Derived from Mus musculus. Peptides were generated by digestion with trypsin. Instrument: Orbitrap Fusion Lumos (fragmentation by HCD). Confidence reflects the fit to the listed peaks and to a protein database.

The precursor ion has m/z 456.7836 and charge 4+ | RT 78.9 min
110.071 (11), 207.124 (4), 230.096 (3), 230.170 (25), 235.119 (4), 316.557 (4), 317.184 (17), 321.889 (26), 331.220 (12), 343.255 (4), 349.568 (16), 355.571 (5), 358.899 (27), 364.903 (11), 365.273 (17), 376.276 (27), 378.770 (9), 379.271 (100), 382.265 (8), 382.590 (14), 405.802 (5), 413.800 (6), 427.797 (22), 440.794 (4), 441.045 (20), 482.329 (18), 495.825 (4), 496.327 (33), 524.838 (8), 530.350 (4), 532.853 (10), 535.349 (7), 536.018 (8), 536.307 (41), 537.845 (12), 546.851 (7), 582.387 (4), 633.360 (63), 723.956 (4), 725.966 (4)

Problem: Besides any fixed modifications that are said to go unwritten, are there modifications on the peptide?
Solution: The answer is yes: a TMT 6/10/11-plex tag on the N-terminus, a TMT 6/10/11-plex tag on K3, carbamidomethylation on C9 and a TMT 6/10/11-plex tag on K10.

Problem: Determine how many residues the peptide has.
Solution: Length: 10 residues.

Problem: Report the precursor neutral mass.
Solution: Subtract 1.00728 from the m/z and multiply the result by 4: 1823.105 Da.

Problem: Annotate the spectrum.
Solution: 376.28 = y1, 536.31 = y2, 633.36 = y3, 317.18 = y3^2+, 343.26 = b1, 379.27 = b3^2+, 427.80 = b4^2+, 496.33 = b5^2+, 331.22 = b5^3+, 546.85 = b6^2+, 364.90 = b6^3+, 382.27 = b2-H2O, 537.85 = b6-H2O^2+, 207.12 = PH-CO internal, 235.12 = PH internal, 110.07 = imm. H, 230.17 = whole tag

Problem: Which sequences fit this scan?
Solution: [+229.1629]-IGK[+229.1629]PHTVPC[+57.0215]K[+229.1629] - 0.99

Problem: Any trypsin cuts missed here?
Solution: No missed cleavages.

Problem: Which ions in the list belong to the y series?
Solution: y1, y2 and y3.

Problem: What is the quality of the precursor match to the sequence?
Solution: Using the theoretical m/z of 456.7838, one obtains an error of -0.4 ppm.

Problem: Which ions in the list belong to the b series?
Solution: b1, b3, b4, b5 and b6.